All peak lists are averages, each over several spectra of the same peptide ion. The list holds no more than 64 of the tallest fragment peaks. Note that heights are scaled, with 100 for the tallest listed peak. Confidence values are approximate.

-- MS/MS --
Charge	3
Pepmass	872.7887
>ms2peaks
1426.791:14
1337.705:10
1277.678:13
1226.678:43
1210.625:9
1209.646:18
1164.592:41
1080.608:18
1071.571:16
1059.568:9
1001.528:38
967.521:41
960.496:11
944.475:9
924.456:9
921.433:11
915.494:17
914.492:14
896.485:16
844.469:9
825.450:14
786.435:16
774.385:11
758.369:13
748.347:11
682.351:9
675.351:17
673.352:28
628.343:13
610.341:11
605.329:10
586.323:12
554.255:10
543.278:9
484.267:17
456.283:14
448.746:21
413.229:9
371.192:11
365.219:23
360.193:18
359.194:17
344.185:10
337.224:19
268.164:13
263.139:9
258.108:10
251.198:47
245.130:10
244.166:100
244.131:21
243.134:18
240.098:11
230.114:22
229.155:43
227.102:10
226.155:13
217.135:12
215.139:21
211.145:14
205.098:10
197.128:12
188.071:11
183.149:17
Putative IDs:
#1 ATLKPEGQAALD[+15.9949]QLYSQLSNLDPK - 0.99
Theoretical neutral mass: 2615.3443 Da | Intensity explained: 41% | Cleavages seen: 14 of 23 | Protein: Outer membrane protein A (ompA, P0A910) | Order not fixed by the main ion series: A1-G7, D12-Q13, N20-L21, P23-K24
Marked peaks: y2-H2O 226.155, y2 244.166, b3-H2O 268.164, y3 359.194, b8 2+ 413.229, b9 2+ 448.746, b10 2+ 484.267, PEGQAA internal 554.255, y5 586.323, y6 673.352, y7 786.435, b8 825.450, b9 896.485, y8 914.492, y17 2+ 960.496, b10 967.521, y9 1001.528, b11 1080.608, y10 1164.592, y11 1277.678

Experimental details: The biological source of the sample is Escherichia coli. For these spectra the fragmentation method was HCD.